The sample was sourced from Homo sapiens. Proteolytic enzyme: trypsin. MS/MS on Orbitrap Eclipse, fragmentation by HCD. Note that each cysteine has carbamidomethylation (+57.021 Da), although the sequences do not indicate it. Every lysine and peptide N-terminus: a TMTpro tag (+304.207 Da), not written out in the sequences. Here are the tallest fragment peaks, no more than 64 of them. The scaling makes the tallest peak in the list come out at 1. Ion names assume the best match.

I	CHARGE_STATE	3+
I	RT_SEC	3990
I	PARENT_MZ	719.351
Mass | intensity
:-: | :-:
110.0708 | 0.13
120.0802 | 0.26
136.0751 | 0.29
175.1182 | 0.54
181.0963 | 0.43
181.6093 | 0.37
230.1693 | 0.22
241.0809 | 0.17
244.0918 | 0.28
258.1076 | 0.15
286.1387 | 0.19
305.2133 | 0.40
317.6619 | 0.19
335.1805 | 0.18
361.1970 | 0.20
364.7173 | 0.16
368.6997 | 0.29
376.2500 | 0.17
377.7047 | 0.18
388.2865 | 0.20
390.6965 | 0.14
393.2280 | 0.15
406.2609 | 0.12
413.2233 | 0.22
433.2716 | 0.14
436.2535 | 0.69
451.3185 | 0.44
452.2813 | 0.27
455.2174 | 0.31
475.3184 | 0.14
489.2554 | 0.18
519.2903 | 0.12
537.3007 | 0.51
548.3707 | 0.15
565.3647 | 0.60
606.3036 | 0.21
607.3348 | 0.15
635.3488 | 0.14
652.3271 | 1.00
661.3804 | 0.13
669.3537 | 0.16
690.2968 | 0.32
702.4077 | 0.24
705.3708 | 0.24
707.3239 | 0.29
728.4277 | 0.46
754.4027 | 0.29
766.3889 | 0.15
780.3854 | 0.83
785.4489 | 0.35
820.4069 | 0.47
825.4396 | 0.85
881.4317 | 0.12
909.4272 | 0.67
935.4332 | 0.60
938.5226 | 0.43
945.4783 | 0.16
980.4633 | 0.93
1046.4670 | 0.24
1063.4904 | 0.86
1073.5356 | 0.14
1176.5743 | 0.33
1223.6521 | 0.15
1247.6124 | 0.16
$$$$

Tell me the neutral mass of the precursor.
2155.031 Da; that is (m/z − 1.00728) times 3.

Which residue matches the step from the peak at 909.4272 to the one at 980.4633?
Measured gap 71.0361 versus residue mass 71.0371: a match to alanine (A).

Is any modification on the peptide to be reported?
Yes, it is modified: dioxidation on W11.

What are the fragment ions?
y1	175.1182
int. DQ	244.0918
int. QE	258.1076
intact tag	305.2133
y2	361.1970
b1	436.2535
y3	489.2554
b2-H2O	519.2903
b2	537.3007
b3	652.3271
y4-NH3	690.2968
y4	707.3239
b4	780.3854
y5	820.4069
a5	881.4317
b5	909.4272
y6	935.4332
b6	980.4633
y7-NH3	1046.4670
y7	1063.4904
y8	1176.5743
y9	1247.6124

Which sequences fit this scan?
MTDQEAIQDLW(diox)QWR (confidence 0.90)

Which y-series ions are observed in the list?
y1, y2, y3, y4, y5, y6, y7, y8 and y9.